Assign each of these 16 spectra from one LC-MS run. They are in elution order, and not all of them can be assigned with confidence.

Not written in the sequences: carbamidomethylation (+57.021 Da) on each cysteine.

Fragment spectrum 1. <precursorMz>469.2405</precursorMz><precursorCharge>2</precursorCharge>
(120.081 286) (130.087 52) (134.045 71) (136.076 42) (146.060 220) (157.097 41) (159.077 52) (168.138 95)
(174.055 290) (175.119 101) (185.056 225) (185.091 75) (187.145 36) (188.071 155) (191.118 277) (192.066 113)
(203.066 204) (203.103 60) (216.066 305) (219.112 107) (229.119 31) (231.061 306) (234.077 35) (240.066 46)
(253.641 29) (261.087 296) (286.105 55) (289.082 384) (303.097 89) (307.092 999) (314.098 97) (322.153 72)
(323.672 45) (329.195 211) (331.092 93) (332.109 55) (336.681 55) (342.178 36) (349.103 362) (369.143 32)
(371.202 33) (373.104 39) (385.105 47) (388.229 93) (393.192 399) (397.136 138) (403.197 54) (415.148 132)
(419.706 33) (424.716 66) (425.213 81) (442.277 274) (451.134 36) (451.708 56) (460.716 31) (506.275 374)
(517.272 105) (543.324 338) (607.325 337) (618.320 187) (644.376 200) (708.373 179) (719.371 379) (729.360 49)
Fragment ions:
  175.119 y1
  388.229 y4
  517.272 y5
  618.320 y6
  719.371 y7
  219.112 b2
  371.202 y4-NH3
  424.716 y8-H2O^2
  425.213 y8-NH3^2
  403.197 b4-H2O
  191.118 a2
  120.081 imm(F)
Leading candidate: AFTTEGGVR [0.85]
Probably mixed in: DDTTIAM[Oxidation]R (2+, m/z 469.71): b2 231.061, y2 322.153, b3 332.109, y3 393.192, y4 506.275, y5 607.325, y6 708.373

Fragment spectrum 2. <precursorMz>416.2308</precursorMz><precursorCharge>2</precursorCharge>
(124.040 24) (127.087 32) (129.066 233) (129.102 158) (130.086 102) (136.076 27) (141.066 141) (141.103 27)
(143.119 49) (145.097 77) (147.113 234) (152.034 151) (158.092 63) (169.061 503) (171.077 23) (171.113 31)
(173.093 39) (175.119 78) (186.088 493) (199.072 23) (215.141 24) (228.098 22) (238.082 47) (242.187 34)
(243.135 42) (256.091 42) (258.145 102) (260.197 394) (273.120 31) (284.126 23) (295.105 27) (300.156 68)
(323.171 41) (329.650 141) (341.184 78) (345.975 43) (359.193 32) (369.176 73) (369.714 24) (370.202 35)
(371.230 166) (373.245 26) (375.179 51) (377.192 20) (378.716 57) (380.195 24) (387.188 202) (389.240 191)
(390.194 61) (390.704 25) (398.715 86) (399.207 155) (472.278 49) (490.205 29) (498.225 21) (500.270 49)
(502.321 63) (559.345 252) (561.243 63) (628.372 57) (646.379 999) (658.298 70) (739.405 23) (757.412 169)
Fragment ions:
  147.113 y1
  260.197 y2
  389.240 y3
  502.321 y4
  559.345 y5
  646.379 y6
  186.088 b2
  273.120 b3
  129.102 y1-H2O
  130.086 y1-NH3
  242.187 y2-H2O
  371.230 y3-H2O
  628.372 y6-H2O
  757.412 y7-NH3
  378.716 y7-H2O^2
  169.061 b2-NH3
  256.091 b3-NH3
  158.092 a2
  143.119 int GI-CO
  171.113 int GI
  215.141 int IE-CO
  243.135 int IE
  258.145 int SGI
  300.156 int GIE
  387.188 int SGIE
Leading candidate: GQSGIELK [0.95]

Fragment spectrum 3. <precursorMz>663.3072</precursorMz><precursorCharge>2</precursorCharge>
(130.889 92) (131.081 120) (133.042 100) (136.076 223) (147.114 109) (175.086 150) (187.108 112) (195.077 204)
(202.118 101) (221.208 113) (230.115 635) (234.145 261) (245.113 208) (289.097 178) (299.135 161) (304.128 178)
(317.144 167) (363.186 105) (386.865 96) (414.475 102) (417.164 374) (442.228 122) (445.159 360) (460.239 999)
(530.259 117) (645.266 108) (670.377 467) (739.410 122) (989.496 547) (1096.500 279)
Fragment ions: -
Leading candidate: not identified

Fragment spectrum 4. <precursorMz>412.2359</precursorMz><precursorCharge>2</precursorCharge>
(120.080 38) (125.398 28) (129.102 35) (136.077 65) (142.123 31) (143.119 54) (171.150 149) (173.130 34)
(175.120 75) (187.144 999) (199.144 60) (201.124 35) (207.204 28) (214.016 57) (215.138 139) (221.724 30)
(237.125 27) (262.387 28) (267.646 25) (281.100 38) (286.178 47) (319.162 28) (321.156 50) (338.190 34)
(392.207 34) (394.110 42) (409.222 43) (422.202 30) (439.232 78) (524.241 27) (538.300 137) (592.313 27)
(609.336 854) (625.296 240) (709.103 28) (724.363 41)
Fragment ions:
  175.120 y1
  439.232 y3
  538.300 y4
  609.336 y5
  215.138 b2
  286.178 b3
  321.156 y2-NH3
  422.202 y3-NH3
  592.313 y5-NH3
  187.144 a2
  173.130 int VT-CO
  201.124 int VT
  136.077 imm(Y)
Leading candidate: TIAVTYR [0.70]

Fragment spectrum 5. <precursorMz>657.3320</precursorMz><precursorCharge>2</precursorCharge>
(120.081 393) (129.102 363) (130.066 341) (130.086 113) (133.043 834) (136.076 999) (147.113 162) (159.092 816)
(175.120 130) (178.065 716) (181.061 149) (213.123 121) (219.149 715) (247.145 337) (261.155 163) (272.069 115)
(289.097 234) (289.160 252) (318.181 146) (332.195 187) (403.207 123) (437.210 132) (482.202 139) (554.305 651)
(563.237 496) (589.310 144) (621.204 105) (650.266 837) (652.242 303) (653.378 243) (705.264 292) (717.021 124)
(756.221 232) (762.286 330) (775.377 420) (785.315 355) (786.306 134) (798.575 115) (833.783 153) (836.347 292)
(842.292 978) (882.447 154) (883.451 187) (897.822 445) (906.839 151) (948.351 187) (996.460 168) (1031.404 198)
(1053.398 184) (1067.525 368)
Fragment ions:
  175.120 y1
  554.305 y5
  653.378 y6
  882.447 y9
  1067.525 y11
  247.145 b2
  318.181 b3
  219.149 a2
  120.081 imm(F)
Leading candidate: FVANGGDVPGPQR [0.90]
Probably mixed in: AGDTHSTDYTM[Oxidation]GEWAANK (3+, m/z 657.61): y1 147.113, y2 261.155, y3 332.195, b5 482.202, y5 589.310, y7 775.377

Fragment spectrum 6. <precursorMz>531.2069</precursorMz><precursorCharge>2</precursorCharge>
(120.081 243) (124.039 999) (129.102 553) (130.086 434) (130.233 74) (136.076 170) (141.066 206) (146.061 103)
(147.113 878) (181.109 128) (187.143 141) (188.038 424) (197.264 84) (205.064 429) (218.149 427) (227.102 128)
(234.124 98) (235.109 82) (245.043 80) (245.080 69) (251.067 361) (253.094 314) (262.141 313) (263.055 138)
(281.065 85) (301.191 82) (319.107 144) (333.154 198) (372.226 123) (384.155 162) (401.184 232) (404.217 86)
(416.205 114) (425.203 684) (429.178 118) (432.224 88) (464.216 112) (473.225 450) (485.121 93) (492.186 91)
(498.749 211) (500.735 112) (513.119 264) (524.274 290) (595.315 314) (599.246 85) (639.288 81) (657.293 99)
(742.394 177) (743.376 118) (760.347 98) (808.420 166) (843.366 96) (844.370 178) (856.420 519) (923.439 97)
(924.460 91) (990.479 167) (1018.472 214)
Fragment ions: -
Leading candidate: no reliable match

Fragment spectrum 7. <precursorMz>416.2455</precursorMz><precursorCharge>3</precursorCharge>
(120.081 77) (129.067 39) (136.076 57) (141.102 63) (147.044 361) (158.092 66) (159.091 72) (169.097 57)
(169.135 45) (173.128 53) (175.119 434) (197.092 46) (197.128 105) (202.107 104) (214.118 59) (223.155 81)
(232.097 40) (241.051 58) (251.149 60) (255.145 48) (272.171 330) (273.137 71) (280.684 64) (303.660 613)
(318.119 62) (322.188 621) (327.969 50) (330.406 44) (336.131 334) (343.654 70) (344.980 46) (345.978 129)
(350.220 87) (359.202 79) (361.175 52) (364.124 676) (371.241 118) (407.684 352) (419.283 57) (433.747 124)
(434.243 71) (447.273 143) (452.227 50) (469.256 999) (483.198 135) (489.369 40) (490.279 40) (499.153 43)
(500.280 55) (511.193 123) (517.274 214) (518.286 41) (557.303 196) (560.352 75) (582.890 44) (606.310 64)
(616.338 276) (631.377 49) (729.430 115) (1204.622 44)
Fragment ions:
  175.119 y1
  359.202 y3
  517.274 y5
  616.338 y6
  729.430 y7
  433.747 y8^2
  490.279 y9^2
  169.097 b2
  158.092 y1-NH3
  141.102 a2
Leading candidate: APVIHIVGTPSR [0.90] / APVIHIVGTSPR [0.05]

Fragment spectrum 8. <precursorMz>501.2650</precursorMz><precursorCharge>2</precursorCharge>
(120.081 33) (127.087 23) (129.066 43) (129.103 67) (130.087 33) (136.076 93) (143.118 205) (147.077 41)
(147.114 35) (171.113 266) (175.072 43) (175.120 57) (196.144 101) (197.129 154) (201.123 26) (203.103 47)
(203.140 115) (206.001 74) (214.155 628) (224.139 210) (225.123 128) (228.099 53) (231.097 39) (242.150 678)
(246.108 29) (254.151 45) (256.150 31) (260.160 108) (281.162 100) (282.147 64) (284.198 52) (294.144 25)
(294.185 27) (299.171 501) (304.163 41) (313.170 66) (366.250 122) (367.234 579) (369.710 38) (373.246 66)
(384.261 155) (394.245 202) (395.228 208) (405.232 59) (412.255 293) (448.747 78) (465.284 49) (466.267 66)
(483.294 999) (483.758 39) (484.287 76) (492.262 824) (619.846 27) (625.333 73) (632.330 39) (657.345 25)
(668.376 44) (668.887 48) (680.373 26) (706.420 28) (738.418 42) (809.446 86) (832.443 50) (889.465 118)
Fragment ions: -
Leading candidate: unknown

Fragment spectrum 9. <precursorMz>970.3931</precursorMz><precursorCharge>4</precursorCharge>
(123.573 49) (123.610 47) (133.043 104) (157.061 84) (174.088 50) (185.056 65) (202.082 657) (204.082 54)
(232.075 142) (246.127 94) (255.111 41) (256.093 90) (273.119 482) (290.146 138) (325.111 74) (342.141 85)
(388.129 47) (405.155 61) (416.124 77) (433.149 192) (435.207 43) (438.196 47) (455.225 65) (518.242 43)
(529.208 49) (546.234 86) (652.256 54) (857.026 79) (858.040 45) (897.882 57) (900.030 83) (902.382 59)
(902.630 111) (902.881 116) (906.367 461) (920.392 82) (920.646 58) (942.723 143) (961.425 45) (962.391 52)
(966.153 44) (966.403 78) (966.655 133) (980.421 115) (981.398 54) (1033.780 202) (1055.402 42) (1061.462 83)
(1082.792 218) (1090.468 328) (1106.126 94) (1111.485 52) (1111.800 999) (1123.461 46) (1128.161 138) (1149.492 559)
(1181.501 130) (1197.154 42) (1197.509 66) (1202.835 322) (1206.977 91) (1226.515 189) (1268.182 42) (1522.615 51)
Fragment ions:
  435.207 y3
  652.256 y5
  1055.402 y8
  906.367 y15^2
  1206.977 y21^2
  857.026 y22^3
  900.030 y23^3
  942.723 y24^3
  980.421 y25^3
  1033.780 y26^3
  1082.792 y27^3
  1111.800 y28^3
  1149.492 y29^3
  1202.835 y30^3
  1226.515 y31^3
  202.082 b2
  273.119 b3
  433.149 b4
  546.234 b5
  1181.501 b10
  897.882 b15^2
  185.056 b2-NH3
  255.111 b3-H2O
  256.093 b3-NH3
  416.124 b4-NH3
  529.208 b5-NH3
  174.088 a2
  405.155 a4
  518.242 a5
  966.153 precursor-NH3^4
  204.082 int AC-CO
  232.075 int AC
  133.043 imm(C(cam))
  966.403 precursor-NH3^4+i
  966.655 precursor-NH3^4+2i
Leading candidate: SNACLSM[Oxidation]CLQERPACASDERPTGSEGCWGCCQK [0.90]

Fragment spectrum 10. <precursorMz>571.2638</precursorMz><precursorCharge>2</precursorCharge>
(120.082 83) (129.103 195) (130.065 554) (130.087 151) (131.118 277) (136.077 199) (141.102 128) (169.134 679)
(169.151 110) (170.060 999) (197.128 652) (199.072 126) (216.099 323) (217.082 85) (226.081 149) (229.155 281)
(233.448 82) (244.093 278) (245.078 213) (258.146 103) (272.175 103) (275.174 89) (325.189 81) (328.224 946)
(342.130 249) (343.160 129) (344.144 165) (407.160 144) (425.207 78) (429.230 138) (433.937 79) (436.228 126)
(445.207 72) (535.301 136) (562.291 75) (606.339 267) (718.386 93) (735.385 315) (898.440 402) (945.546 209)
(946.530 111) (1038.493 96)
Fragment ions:
  606.339 y5
  735.385 y6
  898.440 y7
  244.093 b2
  407.160 b3
  129.103 y1-H2O
  130.087 y1-NH3
  258.146 y2-H2O
  226.081 b2-H2O
  216.099 a2
  136.077 imm(Y)
Leading candidate: DQYEKMAEK [0.60]

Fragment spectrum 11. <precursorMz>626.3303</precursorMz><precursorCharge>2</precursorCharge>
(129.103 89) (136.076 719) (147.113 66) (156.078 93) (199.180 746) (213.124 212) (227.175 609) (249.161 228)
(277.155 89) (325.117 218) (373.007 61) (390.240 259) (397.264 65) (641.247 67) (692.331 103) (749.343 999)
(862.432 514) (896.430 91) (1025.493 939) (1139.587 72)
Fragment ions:
  692.331 y6
  749.343 y7
  862.432 y8
  1025.493 y9
  227.175 b2
  390.240 b3
  199.180 a2
  249.161 int IY-CO
  277.155 int IY
  136.076 imm(Y)
Leading candidate: IIYLGEESTAR [0.90]

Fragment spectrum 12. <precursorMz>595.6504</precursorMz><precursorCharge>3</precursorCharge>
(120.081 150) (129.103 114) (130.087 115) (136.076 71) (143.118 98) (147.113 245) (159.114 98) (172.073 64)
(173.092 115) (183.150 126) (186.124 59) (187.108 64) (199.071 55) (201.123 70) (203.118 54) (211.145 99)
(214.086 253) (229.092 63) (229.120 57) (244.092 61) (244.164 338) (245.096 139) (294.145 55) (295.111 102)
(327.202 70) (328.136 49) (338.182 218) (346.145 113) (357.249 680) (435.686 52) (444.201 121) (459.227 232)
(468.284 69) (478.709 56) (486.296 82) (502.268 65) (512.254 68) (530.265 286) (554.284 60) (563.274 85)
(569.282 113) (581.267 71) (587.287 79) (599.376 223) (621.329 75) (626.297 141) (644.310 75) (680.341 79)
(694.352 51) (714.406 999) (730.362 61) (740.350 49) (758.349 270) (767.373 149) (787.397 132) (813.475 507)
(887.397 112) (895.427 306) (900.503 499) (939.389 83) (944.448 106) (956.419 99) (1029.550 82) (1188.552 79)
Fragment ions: -
Leading candidate: unassigned

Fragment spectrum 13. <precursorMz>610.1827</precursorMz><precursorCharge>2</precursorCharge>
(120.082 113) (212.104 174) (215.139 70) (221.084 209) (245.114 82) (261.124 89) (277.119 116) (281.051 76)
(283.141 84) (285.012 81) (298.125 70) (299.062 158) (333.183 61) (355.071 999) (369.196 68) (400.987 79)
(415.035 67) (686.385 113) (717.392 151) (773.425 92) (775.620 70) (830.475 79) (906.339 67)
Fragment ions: -
Leading candidate: no peptide assigned

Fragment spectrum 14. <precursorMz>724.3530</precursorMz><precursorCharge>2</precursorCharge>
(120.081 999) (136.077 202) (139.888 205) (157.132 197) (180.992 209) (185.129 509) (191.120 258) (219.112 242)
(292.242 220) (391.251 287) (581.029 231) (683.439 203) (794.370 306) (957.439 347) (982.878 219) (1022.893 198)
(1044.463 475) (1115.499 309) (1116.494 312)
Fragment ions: -
Leading candidate: unidentified

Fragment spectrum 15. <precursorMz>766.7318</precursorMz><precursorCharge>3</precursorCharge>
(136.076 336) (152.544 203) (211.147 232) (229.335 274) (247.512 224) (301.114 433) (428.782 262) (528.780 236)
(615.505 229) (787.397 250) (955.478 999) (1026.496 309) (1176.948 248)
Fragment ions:
  787.397 y7
  955.478 y9
  1026.496 y10
  301.114 b3
  136.076 imm(Y)
Leading candidate: GENILSAPLITYAPAGPELDEK [0.60]

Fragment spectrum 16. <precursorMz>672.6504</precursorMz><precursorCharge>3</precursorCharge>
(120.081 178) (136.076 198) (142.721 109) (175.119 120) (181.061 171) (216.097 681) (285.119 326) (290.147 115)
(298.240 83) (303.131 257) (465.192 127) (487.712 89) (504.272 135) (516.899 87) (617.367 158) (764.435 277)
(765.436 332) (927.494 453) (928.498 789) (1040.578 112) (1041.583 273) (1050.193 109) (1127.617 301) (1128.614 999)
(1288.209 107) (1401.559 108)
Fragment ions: -
Leading candidate: not identified
Seems to contain ions of: SQSIYFLLTDR (2+, m/z 671.85): y1 175.119, b2 216.097, y2 290.147, b3 303.131, y6 764.435, y7 927.494, y8 1040.578, y9 1127.617

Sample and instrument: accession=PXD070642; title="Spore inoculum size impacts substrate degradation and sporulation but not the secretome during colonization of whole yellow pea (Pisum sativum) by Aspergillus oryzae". Species listed for the study: Lathyrus oleraceus and Aspergillus oryzae RIB40. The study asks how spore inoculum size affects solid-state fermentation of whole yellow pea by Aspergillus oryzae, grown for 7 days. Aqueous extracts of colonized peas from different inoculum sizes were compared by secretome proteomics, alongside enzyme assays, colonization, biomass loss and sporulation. Sample details: material: aqueous extract of colonized pea; time: 7 days; medium: whole yellow pea (solid-state fermentation). Proteins were cut into peptides with trypsin. The experiment used Orbitrap Exploris 480 as its mass spectrometer.